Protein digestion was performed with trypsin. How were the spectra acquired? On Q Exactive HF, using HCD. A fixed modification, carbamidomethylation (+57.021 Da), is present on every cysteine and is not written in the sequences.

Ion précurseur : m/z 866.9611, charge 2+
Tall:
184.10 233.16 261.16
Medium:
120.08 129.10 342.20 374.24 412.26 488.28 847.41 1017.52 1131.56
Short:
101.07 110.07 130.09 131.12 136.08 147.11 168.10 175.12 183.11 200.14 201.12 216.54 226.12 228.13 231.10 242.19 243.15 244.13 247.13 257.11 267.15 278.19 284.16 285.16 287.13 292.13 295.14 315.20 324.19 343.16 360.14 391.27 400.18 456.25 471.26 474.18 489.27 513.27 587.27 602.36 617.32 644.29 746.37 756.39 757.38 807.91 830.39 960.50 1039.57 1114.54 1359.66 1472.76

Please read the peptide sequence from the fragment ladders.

Neutral mass 1731.908 Da (precursor m/z 866.9611, 2+).

y-ion ladder, read starting at the C-terminus, from H2O plus a proton (19.018):
y1 147.11: +128.09 = K
y? 488.28: +341.17 = a stretch of undetermined residues
y? 617.32: +129.04 = E
y? 746.37: +129.05 = E
y? 847.41: +101.04 = T
y? 960.50: +113.09 = L/I
y? 1017.52: +57.02 = G
y? 1131.56: +114.04 = N
Last y -> MH+ (whole peptide): 601.35 = a stretch of undetermined residues

b ladder from the N-terminus, baseline proton = 1.007:
b2 261.16: +260.15 = tentatively F + L/I, order unknown
b3 374.24: +113.08 = L/I
b? 602.36: +228.12 = tentatively D + L/I, or E + V, order unknown
b? 1472.76: +870.40 = a stretch of undetermined residues
Step from the last b ion to MH+ less water: 242.14 = tentatively E + L/I, or K + N, order unknown

Joining the ladders at b 1472.76 and y 488.28: 227.12 = tentatively L/I + N, or Q + V, order unknown
Joining the ladders at b 1472.76 and y 147.11: 114.05 = N

Combined: <260.15>L<228.12>NGLTEE<227.12>NK. These steps give only the mass of each gap. Read L as L or I.

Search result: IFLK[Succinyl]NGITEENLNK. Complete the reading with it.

IF accounts for the 260.15 gap (calc. 260.152).
K[Succinyl] accounts for the 228.12 gap (calc. 228.111).
NL accounts for the 227.12 gap (calc. 227.127).
Total: 1731.904 Da calculated, 1731.908 Da from the precursor.

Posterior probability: 90%
Ion assignments:
120.08	imm. F
129.10	y1-H2O
130.09	y1-NH3
147.11	y1
200.14	int(NL-CO)
228.13	int(NL)
231.10	int(TE)
233.16	a2
243.15	b2-H2O
244.13	y2-NH3
261.16	b2
285.16	int(NGI)
342.20	int(LK[Succinyl])
343.16	int(K[Succinyl]N)
360.14	int(TEE)
374.24	b3
456.25	int(LK[Succinyl]N)
471.26	y4-NH3
474.18	int(TEEN)
488.28	y4
489.27	int(FLK[Succinyl])
513.27	int(LK[Succinyl]NG)
602.36	b4
617.32	y5
746.37	y6
756.39	b6-NH3
830.39	y7-NH3
847.41	y7
960.50	y8
1017.52	y9
1114.54	y10-NH3
1131.56	y10
1359.66	b11
1472.76	b12